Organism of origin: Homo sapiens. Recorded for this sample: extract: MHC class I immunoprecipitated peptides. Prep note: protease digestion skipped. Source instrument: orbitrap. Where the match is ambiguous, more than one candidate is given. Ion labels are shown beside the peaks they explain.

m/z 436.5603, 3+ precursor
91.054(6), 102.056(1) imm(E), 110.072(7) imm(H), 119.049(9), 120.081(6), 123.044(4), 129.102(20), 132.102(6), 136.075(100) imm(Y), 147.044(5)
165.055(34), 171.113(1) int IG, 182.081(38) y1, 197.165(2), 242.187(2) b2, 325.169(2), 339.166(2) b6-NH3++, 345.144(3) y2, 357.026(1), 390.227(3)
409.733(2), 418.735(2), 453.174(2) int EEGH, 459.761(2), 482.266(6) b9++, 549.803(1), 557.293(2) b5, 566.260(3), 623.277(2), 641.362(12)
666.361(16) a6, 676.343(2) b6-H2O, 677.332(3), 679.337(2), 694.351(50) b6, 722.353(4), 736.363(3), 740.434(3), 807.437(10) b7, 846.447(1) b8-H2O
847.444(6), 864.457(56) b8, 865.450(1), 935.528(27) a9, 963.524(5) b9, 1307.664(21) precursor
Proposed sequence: KIEEGHIGVYY (confidence 99%)
Mods: none | Formula: C61H90N14O18 | Theoretical neutral mass: 1306.6558 Da | Explained intensity: 71% | Neutral mass: 1306.659 Da | Order taken from the database: K1-I2, E3-G5